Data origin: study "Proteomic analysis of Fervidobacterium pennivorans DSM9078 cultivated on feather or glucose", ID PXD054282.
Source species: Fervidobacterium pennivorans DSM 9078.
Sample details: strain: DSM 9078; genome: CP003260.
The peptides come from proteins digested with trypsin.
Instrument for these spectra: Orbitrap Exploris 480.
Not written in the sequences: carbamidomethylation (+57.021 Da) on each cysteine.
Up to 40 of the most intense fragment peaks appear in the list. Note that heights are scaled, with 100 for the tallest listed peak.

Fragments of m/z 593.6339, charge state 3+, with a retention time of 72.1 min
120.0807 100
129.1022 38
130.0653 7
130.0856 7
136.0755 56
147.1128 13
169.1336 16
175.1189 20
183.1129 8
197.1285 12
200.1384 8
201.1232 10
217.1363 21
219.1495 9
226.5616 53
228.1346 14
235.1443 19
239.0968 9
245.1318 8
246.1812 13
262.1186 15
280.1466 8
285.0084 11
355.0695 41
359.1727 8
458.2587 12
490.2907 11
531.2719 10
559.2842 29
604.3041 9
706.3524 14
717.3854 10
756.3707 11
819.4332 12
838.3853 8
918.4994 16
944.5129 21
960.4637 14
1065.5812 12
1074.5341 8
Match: LNEGYHFVIFPEGTR [0.50]; alternatively LNEGYHFVLFPEGTR [0.50]
Observed mass: 1777.880 Da
Fragment matches under the best match: F immonium (120.0807), Y immonium (136.0755), y1 (175.1189), a2 (200.1384), b2 (228.1346), y5(2+) (280.1466), y5 (559.2842), y6 (706.3524), y7 (819.4332), y8 (918.4994), b8 (960.4637), y9 (1065.5812)